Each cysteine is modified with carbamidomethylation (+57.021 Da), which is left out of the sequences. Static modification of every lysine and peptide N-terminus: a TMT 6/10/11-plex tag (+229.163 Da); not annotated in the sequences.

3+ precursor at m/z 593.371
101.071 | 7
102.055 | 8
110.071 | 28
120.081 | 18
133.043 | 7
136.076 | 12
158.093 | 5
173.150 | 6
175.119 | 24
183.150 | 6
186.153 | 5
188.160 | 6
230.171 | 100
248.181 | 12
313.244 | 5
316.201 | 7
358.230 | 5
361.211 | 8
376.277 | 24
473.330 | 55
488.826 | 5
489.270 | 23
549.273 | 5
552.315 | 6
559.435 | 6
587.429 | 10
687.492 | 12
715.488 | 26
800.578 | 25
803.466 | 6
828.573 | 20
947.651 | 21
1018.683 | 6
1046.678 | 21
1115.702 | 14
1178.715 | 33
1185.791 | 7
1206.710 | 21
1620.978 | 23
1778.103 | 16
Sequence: KQLFACVPK, probability 99%
PTMs: only the fixed ones
Calculated mass: 1777.0893 Da
Explained intensity: 63%
Bond coverage: 8 of 8
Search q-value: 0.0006
Order not shown by the fragments: none
Fragment assignments:
101.071	Q immonium
120.081	F immonium
133.043	C(cam) immonium
230.171	tag ion
376.277	y1+
473.330	y2+
559.435	a1+
587.429	b1+
687.492	a2+
715.488	b2+
800.578	a3+
803.466	y5+
828.573	b3+
1018.683	a5+
1046.678	b5+
1178.715	a6+
1206.710	b6+
1778.103	prec+

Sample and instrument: Taxonomy: Homo sapiens. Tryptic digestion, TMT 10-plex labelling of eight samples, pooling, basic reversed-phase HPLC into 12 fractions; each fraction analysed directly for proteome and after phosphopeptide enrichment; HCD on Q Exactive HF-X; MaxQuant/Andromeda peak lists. Sample conditions: strain: iPSC line with NKX2-1 GFP and SFTPC tdTomato reporters; material: iPSC-derived alveolar epithelial type 2 cells; genotype: doxycycline-inducible KRAS G12D in AAVS1; extract: whole proteome; tmt mix: doxycycline vs vehicle. Peptides were produced with trypsin as the protease. Run on Q Exactive HF-X. The peak lists were processed by MaxQuant, which moves fragments of known charge to their 1+ m/z.